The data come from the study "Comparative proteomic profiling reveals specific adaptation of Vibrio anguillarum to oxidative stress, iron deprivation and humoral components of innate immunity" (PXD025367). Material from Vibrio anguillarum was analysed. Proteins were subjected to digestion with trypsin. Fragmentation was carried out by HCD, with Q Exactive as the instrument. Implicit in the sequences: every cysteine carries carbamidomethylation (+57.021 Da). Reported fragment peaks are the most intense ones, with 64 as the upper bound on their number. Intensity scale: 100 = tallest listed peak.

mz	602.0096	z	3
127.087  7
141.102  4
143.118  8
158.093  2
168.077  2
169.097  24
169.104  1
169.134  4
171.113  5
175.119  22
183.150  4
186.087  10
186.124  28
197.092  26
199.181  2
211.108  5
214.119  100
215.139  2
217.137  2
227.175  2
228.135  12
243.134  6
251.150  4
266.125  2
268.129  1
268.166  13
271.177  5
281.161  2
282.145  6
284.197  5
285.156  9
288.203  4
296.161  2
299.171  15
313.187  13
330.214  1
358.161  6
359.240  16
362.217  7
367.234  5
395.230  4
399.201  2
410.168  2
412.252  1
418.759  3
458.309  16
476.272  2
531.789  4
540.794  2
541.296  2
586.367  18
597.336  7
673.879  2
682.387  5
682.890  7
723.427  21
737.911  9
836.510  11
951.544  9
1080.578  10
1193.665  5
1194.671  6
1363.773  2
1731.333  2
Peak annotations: b2 (214.119), a2 (186.124), b2-NH3 (197.092), y1 (175.119), y6 (723.427), y5 (586.367), y3 (359.240), y4 (458.309), QGL internal (299.171), b3 (313.187), VQ internal (228.135), y7 (836.510), y9 (1080.578), QG internal (186.087), VQG internal (285.156), y13-NH3++ (737.911), y8 (951.544), GL-CO internal (143.118), y12++ isotope (682.890), y10++ (597.336), y6++ (362.217), y10 isotope (1194.671), LE internal (243.134), LED internal (358.161), GLL internal (284.197), y10 (1193.665), GL internal (171.113), y12++ (682.387), y2-NH3 (271.177), LH internal (251.150), y9-H2O++ (531.789), y2 (288.203), y7++ (418.759), y1-NH3 (158.093), HQ internal (266.125), LE-CO internal (215.139), b3-NH3 (296.161), y12-NH3++ (673.879), y12 (1363.773), LL internal (227.175), LL-CO internal (199.181), y9++ isotope (541.296), y8++ (476.272), y9++ (540.794), NVQG internal (399.201)
Rank 1: VNVQGLLEDLHQVALR - near certain
Modifications: none
Formula: C79H134N24O24
Mass error: +3.7 ppm
Explained intensity: 83%
Cleavages seen: 13 of 15
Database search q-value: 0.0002
Neutral mass: 1803.007 Da
Order not fixed by the main ion series: V1-N2, G5-L6